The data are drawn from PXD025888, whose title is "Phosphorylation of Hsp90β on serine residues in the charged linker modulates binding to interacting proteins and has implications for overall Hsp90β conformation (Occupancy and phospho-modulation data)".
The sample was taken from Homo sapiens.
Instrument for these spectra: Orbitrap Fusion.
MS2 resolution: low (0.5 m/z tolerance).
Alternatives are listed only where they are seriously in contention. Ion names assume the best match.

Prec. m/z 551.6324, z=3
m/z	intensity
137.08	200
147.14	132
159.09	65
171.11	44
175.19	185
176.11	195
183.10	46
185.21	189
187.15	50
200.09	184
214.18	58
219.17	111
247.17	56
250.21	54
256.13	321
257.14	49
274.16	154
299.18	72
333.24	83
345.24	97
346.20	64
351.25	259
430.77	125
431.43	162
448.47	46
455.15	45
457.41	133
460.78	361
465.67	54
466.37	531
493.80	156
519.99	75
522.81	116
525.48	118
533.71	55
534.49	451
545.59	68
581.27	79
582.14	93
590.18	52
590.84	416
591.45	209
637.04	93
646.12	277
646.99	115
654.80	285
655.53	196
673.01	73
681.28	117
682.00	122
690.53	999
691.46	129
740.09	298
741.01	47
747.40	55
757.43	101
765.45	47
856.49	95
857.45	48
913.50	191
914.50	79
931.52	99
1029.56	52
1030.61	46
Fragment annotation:
* 185.21 = y1 +R(+10)
* 351.25 = y2 +R(+10)
* 176.11 = y2^2
* 466.37 = y3 +D
* 747.40 = y6 +SGH
* 931.52 = y8 +PS
* 534.49 = y9^2 +K(+8)
* 590.84 = y10^2 +I
* 654.80 = y11^2 +Q
* 690.53 = y12^2 +A
* 460.78 = y12^3
* 740.09 = y13^2 +V
* 493.80 = y13^3
* 522.81 = y14^3 +S
* 175.19 = b2 +SS
* 274.16 = b3 +V
* 345.24 = b4 +A
* 333.24 = y2-18
* 913.50 = y8-18
* 457.41 = y8-18^2
* 646.12 = y11-18^2
* 256.13 = b3-18
* 147.14 = a2
ID: SSVAQIK(+8)PSSGHDR(+10)R(+10) (almost certain, 99%)
Formula: C48[13C]18H113N15[15N]10O23; Monoisotopic mass: 1651.8749 Da; Bond coverage: 11 of 14; From protein: Pre-mRNA-splicing factor CWC22 homolog (CWC22, Q9HCG8); Residues: 3-17; Taxon: Homo sapiens; Measured neutral mass: 1651.875 Da; Residues the ladder does not order: P8-S9, S10-H12